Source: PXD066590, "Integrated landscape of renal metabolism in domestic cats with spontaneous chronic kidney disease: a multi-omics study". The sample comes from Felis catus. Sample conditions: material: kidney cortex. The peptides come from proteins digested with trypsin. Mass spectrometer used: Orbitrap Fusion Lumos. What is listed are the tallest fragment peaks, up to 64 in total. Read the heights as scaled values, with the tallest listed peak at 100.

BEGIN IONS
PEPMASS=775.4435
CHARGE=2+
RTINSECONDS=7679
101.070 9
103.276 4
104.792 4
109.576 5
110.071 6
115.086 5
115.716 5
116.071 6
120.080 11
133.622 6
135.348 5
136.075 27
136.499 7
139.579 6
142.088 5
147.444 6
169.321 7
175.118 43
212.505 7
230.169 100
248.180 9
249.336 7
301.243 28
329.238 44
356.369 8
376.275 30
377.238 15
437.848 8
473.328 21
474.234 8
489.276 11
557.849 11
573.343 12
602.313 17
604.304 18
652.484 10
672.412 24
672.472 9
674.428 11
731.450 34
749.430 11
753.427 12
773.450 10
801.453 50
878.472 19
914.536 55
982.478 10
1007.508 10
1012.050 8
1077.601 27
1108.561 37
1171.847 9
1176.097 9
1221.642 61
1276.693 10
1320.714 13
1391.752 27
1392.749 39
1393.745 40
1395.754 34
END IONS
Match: (tmt)-VLTEELYQAVR
ID confidence: high, 99%
Other candidates: none close
Modified residues: a TMT 6/10/11-plex tag on the N-terminus; Calculated mass: 1548.8714 Da; Error: +0.6 ppm; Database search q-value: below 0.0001; Protein's organism: Felis catus
Identified fragments:
y1 175.12
y6 749.43
y7 878.47
y8 1007.51
y9 1108.56
y10 1221.64
b1 329.24
b4 672.41
b5 801.45
b6 914.54
b7 1077.60
b9 1276.69
a1 301.24
imm. Q 101.07
imm. Y 136.08
tag ion 230.17